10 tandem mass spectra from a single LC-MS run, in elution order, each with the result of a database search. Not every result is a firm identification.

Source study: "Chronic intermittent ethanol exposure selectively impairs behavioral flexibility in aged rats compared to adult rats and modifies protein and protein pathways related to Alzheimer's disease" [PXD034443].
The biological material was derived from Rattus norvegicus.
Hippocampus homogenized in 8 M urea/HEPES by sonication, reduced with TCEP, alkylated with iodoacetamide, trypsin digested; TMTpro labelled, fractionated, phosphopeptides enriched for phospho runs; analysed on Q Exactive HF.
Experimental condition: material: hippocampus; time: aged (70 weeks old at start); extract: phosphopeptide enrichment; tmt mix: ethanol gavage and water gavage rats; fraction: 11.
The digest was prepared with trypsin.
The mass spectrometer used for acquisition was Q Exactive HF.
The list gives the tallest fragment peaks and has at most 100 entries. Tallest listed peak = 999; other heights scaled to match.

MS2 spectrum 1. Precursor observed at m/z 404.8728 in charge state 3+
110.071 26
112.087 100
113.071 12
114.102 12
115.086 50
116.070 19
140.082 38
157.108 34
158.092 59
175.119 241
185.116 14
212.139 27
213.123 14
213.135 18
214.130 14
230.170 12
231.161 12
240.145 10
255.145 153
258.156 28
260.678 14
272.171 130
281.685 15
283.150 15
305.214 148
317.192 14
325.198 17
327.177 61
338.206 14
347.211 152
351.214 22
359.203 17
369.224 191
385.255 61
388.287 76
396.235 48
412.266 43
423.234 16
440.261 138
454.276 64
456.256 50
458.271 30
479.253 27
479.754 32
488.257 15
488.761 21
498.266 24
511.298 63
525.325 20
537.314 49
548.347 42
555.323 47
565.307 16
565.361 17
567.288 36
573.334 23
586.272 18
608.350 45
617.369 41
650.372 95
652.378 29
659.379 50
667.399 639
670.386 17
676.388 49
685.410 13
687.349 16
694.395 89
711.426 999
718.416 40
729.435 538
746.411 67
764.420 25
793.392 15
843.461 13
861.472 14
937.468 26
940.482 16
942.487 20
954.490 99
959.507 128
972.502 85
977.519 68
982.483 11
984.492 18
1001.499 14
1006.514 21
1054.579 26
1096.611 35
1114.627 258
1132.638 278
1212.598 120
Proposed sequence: [TMTpro]-SRS[Phospho]EPPR
Certainty: highly likely, 95%
Precursor mass error: -1.5 ppm
Bond coverage: 5 of 6
Observed mass: 1211.597 Da
Order taken from the database: S1-R2
Annotation: imm R-NH3 (112.087); y(1)-H2O (157.108); y(1)-NH3 (158.092); y(1) (175.119); y(3)++ (185.116); y(2)-NH3 (255.145); y(2) (272.171); whole tag (305.214); y(3)-H2O (351.214); y(3) (369.224); y(4) (498.266); b(2) (548.347); y(5)-H3PO4 (567.288); b(3)-H3PO4 (617.369); a(3) (687.349); b(4)-H3PO4 (746.411); b(5)-H3PO4 (843.461); p (1212.598)

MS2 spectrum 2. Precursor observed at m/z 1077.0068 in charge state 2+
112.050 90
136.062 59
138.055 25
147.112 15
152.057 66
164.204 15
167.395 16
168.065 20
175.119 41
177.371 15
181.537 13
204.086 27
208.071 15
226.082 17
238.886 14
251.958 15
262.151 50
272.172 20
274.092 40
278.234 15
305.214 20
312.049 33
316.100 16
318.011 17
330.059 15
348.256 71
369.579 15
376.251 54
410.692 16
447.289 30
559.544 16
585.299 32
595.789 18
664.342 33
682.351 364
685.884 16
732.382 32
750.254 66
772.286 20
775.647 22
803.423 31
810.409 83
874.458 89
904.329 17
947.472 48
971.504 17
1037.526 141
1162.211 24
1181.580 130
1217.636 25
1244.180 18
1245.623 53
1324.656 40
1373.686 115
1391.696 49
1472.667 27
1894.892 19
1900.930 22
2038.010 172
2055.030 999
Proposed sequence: [TMTpro]-AAS[Phospho]SEAAPHHQPPPESR
Certainty: about even, 50%
Other candidates: [TMTpro]-AASS[Phospho]EAAPHHQPPPESR (about even, 45%)
These differ only in where the modification sits.
Observed mass: 2151.999 Da
Annotation for the leading candidate: y(1) (175.119); y(2) (262.151); whole tag (305.214); a(1) (348.256); b(1) (376.251); b(2) (447.289); y(5) (585.299); y(6)-H2O (664.342); y(6) (682.351); b(5)-H3PO4 (732.382); b(6)-H3PO4 (803.423); y(7) (810.409); b(7)-H3PO4 (874.458); y(8) (947.472); b(8)-H3PO4 (971.504); y(10) (1181.580); b(10)-H3PO4 (1245.623); b(11)-H3PO4 (1373.686)

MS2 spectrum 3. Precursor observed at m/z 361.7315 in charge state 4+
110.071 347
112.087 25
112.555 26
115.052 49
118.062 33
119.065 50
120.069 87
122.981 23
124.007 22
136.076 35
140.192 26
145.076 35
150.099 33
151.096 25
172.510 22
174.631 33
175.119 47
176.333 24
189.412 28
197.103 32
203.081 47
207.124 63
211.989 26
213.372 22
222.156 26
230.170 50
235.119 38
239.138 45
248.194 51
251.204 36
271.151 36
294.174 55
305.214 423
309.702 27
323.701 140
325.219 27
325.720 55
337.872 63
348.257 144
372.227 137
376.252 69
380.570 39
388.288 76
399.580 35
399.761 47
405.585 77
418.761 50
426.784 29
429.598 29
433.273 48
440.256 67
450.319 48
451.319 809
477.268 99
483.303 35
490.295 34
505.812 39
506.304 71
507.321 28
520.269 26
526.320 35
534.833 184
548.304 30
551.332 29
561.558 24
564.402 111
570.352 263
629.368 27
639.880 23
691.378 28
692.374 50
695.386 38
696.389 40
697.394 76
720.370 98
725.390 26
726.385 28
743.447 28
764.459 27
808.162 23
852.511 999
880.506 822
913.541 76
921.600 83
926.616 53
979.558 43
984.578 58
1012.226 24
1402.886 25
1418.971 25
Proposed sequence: [TMTpro]-AGGRPHLK[TMTpro]
Certainty: almost certain, 99%
Precursor mass error: +0.1 ppm
Bond coverage: 7 of 7
Observed mass: 1442.897 Da
Order taken from the database: none
Annotation: imm H (110.071); imm R-NH3 (112.087); internal GGR (271.151); b(6)+++ (294.174); whole tag (305.214); b(4)++ (323.701); a(1) (348.257); b(5)++ (372.227); b(1) (376.252); y(4)++ (399.761); b(2) (433.273); y(1) (451.319); b(3) (490.295); y(7)-NH3++ (526.320); y(7)++ (534.833); y(2) (564.402); b(4)-NH3 (629.368); b(5) (743.447); a(6) (852.511); b(6) (880.506)

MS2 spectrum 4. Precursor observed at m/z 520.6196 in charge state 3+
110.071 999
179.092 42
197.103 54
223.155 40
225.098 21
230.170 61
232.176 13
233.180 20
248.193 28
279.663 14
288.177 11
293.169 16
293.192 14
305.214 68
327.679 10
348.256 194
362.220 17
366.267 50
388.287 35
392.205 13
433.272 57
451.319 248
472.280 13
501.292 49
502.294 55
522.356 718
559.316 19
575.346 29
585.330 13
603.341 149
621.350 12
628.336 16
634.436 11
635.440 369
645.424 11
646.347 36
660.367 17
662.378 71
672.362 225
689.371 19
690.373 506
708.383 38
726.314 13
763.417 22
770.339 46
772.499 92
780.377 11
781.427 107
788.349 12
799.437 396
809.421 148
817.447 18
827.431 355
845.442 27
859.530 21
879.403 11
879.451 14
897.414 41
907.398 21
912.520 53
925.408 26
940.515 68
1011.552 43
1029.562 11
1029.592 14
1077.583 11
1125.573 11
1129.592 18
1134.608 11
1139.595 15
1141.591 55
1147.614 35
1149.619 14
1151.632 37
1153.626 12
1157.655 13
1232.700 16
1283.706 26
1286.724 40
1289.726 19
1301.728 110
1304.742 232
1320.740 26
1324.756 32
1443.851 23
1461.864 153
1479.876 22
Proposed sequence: [TMTpro]-QS[Phospho]TSHLAK[TMTpro]
Certainty: highly likely, 95%
Precursor mass error: +0.3 ppm
Bond coverage: 6 of 7
Observed mass: 1558.837 Da
Order taken from the database: S2-T3
Annotation: imm H (110.071); internal SH-CO (197.103); internal SH (225.098); whole tag (305.214); b(1) (433.272); y(1) (451.319); y(6)-NH3++ (472.280); b(2)-H3PO4 (502.294); y(2) (522.356); b(3)-H3PO4 (603.341); y(3) (635.440); b(4)-H3PO4 (690.373); b(4)-H2O (770.339); y(4) (772.499); b(4) (788.349); b(5)-H3PO4 (827.431); y(5) (859.530); a(5) (897.414); b(5)-H2O (907.398); b(5) (925.408); b(6)-H3PO4 (940.515); b(7)-H3PO4 (1011.552); y(7)-H3PO4 (1029.592)

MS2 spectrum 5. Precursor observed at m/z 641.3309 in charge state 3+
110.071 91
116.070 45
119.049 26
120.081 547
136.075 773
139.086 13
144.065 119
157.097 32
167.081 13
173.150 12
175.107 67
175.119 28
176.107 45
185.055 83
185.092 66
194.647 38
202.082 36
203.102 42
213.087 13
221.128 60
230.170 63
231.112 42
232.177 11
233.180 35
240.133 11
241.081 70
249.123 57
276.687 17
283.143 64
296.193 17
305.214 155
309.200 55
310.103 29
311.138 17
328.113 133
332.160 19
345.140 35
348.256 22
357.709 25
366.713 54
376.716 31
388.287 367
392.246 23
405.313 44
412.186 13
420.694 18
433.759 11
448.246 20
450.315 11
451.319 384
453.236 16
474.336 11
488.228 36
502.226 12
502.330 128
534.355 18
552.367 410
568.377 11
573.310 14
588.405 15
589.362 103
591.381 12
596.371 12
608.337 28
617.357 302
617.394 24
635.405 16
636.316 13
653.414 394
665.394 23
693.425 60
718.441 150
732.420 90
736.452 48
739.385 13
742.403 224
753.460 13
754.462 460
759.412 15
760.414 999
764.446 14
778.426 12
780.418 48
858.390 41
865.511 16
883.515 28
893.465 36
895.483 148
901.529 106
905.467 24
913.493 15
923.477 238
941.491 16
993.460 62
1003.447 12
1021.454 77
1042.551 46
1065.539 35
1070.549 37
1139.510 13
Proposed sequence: [Acetyl]-TDS[Phospho]K[TMTpro]YFTTTK[TMTpro]
Certainty: highly likely, 95%
Precursor mass error: -1.2 ppm
Bond coverage: 7 of 9
Observed mass: 1920.971 Da
Order taken from the database: D2-K4
Annotation: a(1) (116.070); imm F (120.081); imm Y (136.075); b(1) (144.065); internal TT-CO (175.107); internal TT-H2O (185.092); internal TT (203.102); internal FT-CO (221.128); internal FT-H2O (231.112); b(2)-H2O (241.081); internal FT (249.123); y(2)++ (276.687); internal YF-CO (283.143); whole tag (305.214); internal YF (311.138); b(3)-H3PO4 (328.113); internal YFT (412.186); b(4)-H2O++ (420.694); y(1) (451.319); b(5)-H2O++ (502.226); y(2)-H2O (534.355); y(2) (552.367); internal K[TMTpro]Y-CO (568.377); internal K[TMTpro]Y (596.371); y(3)-H2O (635.405); y(3) (653.414); y(4)-H2O (736.452); y(4) (754.462); b(4)-H3PO4 (760.414); b(4) (858.390); y(5)-H2O (883.515); y(5) (901.529); b(5)-H3PO4 (923.477); a(5) (993.460); b(5)-H2O (1003.447); b(5) (1021.454); b(6)-H3PO4 (1070.549)

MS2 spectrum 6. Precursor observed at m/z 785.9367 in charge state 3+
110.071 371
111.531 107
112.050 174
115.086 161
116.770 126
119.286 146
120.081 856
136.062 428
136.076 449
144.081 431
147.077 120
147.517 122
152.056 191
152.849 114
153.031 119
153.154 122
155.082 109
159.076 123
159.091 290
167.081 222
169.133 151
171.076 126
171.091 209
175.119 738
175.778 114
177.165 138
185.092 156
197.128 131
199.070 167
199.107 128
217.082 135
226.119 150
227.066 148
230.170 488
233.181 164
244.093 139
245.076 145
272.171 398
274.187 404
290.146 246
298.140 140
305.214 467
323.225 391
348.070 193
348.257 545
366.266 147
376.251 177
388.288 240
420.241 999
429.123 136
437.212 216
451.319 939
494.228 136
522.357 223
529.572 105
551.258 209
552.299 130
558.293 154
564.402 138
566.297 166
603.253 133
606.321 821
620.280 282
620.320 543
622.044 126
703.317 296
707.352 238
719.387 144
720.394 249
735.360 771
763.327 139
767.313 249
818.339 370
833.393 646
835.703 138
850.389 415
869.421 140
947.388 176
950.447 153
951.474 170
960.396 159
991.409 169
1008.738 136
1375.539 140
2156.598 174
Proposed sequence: [TMTpro]-DWEDDS[Phospho]DEDM[Oxidation]S[Phospho]NFDR
Certainty: almost certain, 99%
Precursor mass error: -0.1 ppm
Bond coverage: 8 of 14
Observed mass: 2354.788 Da
Order taken from the database: D5-S11
Annotation: imm F (120.081); imm W (159.091); y(1) (175.119); y(2) (290.146); whole tag (305.214); b(1) (420.241); y(3) (437.212); y(4) (551.258); b(2) (606.321); y(5)-H3PO4 (620.280); b(3) (735.360); y(6)-H3PO4 (767.313); b(4) (850.389)

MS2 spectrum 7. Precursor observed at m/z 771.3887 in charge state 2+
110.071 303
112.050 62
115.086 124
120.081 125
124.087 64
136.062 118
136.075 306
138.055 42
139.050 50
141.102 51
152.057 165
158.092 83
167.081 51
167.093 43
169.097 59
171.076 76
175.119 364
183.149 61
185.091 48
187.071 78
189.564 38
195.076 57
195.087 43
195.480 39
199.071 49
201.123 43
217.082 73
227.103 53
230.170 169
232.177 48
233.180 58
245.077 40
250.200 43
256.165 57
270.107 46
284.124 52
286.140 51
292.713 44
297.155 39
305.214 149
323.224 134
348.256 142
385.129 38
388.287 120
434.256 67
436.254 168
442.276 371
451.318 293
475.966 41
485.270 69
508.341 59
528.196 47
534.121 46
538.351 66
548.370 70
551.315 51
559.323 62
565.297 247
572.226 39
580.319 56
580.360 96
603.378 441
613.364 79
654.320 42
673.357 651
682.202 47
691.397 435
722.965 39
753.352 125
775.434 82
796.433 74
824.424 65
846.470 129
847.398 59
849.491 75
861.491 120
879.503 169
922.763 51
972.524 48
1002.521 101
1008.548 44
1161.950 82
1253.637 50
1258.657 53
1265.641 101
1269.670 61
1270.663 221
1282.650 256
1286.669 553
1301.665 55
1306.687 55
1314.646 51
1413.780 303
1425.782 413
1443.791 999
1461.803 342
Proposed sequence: [TMTpro]-MEPLASS[Phospho]PLGR
Certainty: more likely than not, 80%
Other candidates: [TMTpro]-MEPLAS[Phospho]SPLGR (less likely, 10%)
These differ only in where the modification sits.
Observed mass: 1540.763 Da
Annotation for the leading candidate: y(1)-NH3 (158.092); y(1) (175.119); whole tag (305.214); b(1) (436.254); y(4) (442.276); b(2) (565.297); b(4) (775.434); b(5) (846.470); y(9)-H3PO4 (879.503); b(7)-H3PO4 (1002.521); y(10)-H3PO4 (1008.548); b(10)-H3PO4 (1269.670)

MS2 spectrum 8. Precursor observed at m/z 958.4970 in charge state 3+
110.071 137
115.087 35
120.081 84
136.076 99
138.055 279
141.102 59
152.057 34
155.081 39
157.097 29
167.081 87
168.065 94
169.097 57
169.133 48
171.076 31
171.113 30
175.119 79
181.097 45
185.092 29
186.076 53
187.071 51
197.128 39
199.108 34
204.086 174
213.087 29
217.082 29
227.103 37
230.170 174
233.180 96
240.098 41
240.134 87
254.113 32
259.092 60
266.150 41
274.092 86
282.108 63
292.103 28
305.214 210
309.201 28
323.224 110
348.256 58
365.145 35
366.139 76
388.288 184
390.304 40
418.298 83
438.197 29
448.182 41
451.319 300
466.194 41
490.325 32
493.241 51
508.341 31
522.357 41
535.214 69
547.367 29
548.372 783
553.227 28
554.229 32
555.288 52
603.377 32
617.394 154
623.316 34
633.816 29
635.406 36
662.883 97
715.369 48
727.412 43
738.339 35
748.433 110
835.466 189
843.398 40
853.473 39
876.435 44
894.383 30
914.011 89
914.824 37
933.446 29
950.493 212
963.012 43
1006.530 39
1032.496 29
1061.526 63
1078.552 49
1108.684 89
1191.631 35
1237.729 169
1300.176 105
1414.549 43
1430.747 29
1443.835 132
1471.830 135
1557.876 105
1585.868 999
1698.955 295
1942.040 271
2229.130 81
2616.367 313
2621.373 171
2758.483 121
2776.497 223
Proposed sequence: [TMTpro]-LK[TMTpro]EEESFNIQNSMS[Phospho]PK[TMTpro]
Certainty: highly likely, 90%
Precursor mass error: -6.0 ppm
Bond coverage: 13 of 15
Observed mass: 2872.469 Da
Order taken from the database: K2-E3, S12-M13
Annotation: imm F (120.081); whole tag (305.214); y(3)-H3PO4++ (309.201); a(1) (390.304); b(1) (418.298); y(1) (451.319); b(3)++ (490.325); y(2) (548.372); y(3)-H3PO4 (617.394); b(6)++ (662.883); y(3) (715.369); b(7)-H2O++ (727.412); y(4)-H3PO4 (748.433); y(5)-H3PO4 (835.466); b(10)++ (914.011); y(5) (933.446); b(4) (1108.684); b(5) (1237.729); a(7) (1443.835); b(7) (1471.830); a(8) (1557.876); b(8) (1585.868); b(9) (1698.955)

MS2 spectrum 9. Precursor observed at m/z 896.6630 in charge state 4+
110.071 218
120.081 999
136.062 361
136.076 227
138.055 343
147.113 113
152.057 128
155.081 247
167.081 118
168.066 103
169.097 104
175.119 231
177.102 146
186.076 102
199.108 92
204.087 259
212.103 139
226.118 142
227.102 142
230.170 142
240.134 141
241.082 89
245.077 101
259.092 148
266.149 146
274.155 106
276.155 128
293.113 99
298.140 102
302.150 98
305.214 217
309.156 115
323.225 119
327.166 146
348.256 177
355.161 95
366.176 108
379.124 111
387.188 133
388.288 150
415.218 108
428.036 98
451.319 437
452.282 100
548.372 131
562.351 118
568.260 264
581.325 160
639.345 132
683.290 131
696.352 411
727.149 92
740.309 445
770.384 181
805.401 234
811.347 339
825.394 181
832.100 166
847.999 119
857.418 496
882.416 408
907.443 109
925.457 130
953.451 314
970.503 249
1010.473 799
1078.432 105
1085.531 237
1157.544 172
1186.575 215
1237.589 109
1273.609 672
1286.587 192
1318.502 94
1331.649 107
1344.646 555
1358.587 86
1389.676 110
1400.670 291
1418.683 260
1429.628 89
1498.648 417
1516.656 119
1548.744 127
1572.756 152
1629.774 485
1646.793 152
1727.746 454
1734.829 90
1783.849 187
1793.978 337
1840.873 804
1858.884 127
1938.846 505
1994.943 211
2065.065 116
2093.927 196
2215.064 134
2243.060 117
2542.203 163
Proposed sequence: [TMTpro]-GSS[Phospho]EASPSRDASPGGPGGPGFASTDISMYTLSR
Certainty: about even, 40%
Other candidates: [TMTpro]-GS[Phospho]SEASPSRDASPGGPGGPGFASTDISMYTLSR (less likely, 30%); [TMTpro]-GSSEAS[Phospho]PSRDASPGGPGGPGFASTDISMYTLSR (less likely, 30%)
These differ only in where the modification sits.
Observed mass: 3582.623 Da
Annotation for the leading candidate: imm F (120.081); imm Y (136.076); y(1) (175.119); internal PGG (212.103); internal PGF (302.150); whole tag (305.214); internal PGGP (309.156); internal PGGPG (366.176); y(5) (639.345); y(6) (770.384); b(6)-H3PO4 (805.401); y(7) (857.418); y(8) (970.503); y(9) (1085.531); y(10) (1186.575); y(11) (1273.609); b(11)-H3PO4 (1331.649); y(12) (1344.646); b(10) (1358.587); b(12)-H3PO4 (1418.683); b(11) (1429.628); b(12)-H2O (1498.648); b(12) (1516.656); y(14) (1548.744); b(14)-H3PO4 (1572.756); b(15)-H3PO4 (1629.774); b(15) (1727.746); b(17)-H3PO4 (1783.849); b(18)-H3PO4 (1840.873); b(18) (1938.846); b(20)-H3PO4 (1994.943)

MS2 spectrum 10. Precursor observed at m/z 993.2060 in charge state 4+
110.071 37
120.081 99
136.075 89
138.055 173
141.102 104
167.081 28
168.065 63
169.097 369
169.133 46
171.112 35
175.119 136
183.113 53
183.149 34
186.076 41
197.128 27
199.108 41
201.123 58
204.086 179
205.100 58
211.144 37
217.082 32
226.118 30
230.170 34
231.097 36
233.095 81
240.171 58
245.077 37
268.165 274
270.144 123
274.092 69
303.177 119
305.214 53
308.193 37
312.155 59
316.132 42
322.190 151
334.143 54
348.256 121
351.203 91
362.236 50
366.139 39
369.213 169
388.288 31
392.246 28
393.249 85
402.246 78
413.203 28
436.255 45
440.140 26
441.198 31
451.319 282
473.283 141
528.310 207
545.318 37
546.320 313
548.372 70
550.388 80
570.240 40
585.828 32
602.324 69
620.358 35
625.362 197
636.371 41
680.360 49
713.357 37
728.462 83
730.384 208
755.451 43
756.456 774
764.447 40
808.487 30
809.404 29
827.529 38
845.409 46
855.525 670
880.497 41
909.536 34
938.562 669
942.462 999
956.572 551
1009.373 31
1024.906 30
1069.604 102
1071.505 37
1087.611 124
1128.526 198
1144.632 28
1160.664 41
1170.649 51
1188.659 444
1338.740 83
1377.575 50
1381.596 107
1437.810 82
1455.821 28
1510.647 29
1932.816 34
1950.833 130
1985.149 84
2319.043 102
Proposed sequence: [TMTpro]-GPSPLVTMTPAVPAVTPVDEES[Phospho]S[Phospho]DGEPDQEAVQR
Certainty: about even, 45%
Other candidates: [TMTpro]-GPSPLVTMTPAVPAVT[Phospho]PVDEES[Phospho]SDGEPDQEAVQR (less likely, 20%); [TMTpro]-GPSPLVTMTPAVPAVT[Phospho]PVDEESS[Phospho]DGEPDQEAVQR (less likely, 20%); [TMTpro]-GPSPLVTMT[Phospho]PAVPAVT[Phospho]PVDEESSDGEPDQEAVQR (less likely, 5%)
These differ only in where the modification sits.
Observed mass: 3968.795 Da
Annotation for the leading candidate: internal PA-CO (141.102); internal PA (169.097); internal VP-CO (169.133); internal AV (171.112); y(1) (175.119); internal VT-H2O (183.113); internal PL-CO (183.149); internal VP (197.128); internal TP (199.108); internal VT (201.123); internal TM-CO (205.100); internal PL (211.144); internal DE-CO (217.082); internal TM (233.095); internal DE (245.077); internal PAV (268.165); internal TPA (270.144); y(2) (303.177); whole tag (305.214); internal PVD (312.155); internal TMT-H2O (316.132); internal TMT (334.143); b(1) (362.236); internal TPAV (369.213); y(3) (402.246); internal TPVD (413.203); internal PAVPA (436.255); internal PVDE (441.198); y(4) (473.283); b(3)-H2O (528.310); b(3) (546.320); internal PVDEE (570.240); y(5) (602.324); b(4)-H2O (625.362); y(6)-NH3 (713.357); a(5) (728.462); y(6) (730.384); b(5) (756.456); a(6) (827.529); y(7) (845.409); b(6) (855.525); b(7)-H2O (938.562); y(8) (942.462); b(7) (956.572); y(18)-H3PO4++ (1024.906); b(8)-H2O (1069.604); y(9) (1071.505); b(8) (1087.611); y(10) (1128.526); a(9) (1160.664); b(9)-H2O (1170.649); b(9) (1188.659); b(11)-H2O (1338.740); b(12)-H2O (1437.810); b(12) (1455.821)